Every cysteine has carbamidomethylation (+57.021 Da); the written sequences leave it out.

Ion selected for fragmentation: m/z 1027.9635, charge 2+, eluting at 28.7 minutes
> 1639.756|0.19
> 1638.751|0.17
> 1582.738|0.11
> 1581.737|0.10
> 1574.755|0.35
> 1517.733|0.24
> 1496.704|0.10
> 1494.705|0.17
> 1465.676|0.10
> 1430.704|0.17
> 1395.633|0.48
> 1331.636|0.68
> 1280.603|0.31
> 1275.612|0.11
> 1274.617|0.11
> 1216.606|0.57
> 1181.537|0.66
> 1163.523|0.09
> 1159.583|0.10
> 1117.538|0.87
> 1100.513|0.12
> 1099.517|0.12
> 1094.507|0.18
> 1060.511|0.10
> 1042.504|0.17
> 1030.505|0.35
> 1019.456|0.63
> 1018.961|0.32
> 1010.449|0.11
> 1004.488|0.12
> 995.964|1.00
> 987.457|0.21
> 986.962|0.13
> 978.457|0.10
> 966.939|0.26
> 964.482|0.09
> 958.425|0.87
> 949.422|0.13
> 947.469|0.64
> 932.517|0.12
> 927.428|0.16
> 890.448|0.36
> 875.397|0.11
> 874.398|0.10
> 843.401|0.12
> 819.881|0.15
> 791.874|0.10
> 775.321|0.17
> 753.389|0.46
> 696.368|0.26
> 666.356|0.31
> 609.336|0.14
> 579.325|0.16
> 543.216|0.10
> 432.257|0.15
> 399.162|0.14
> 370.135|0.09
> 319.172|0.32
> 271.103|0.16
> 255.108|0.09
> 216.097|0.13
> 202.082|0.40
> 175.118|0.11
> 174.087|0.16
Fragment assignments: no ion series assigned
Plausible peptides: no peptide assigned
Observed mass: 2053.912 Da

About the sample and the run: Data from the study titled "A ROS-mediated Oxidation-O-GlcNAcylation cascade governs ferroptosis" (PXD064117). Source organism: Homo sapiens. Conditions of this sample: material: immunoprecipitated FOXK2 protein; extract: FOXK2 immunoprecipitation, S-Trap digest. Digested with trypsin. Data were collected with HCD fragmentation on Orbitrap Fusion Lumos.